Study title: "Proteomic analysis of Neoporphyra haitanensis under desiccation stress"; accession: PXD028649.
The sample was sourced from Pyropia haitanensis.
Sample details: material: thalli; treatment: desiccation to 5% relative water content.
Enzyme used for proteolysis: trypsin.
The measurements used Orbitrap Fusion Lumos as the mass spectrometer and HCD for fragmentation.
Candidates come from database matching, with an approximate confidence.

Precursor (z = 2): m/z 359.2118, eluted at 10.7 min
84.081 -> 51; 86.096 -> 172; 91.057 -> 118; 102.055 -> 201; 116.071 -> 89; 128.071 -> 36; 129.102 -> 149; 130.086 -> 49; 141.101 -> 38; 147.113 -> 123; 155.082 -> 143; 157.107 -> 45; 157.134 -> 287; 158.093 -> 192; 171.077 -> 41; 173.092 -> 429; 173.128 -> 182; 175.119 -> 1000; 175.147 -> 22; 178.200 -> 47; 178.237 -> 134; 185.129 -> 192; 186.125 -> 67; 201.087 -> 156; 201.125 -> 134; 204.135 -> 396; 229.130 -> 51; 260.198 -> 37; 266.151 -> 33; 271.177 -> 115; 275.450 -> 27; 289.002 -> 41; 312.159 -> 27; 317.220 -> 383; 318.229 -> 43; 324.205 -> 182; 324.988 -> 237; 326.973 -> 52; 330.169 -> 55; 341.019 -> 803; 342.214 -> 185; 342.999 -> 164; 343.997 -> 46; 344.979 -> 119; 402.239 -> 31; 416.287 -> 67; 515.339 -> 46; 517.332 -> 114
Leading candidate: AETVLGK
Confidence: firm, 98%
Mods: none | Calculated monoisotopic mass: 716.4069 Da | Mass error: +3.1 ppm | Matched intensity: 33% | Cleavages seen: 5 of 6 | Observed mass: 716.409 Da
Annotation: 84.081 -> imm. K-17, 86.096 -> imm. L/I, 102.055 -> imm. E, 129.102 -> y1-18, 130.086 -> y1-17, 147.113 -> y1, 173.092 -> a2, 186.125 -> y2-18, 201.087 -> b2, 204.135 -> y2, 317.220 -> y3, 330.169 -> ETV internal, 416.287 -> y4, 517.332 -> y5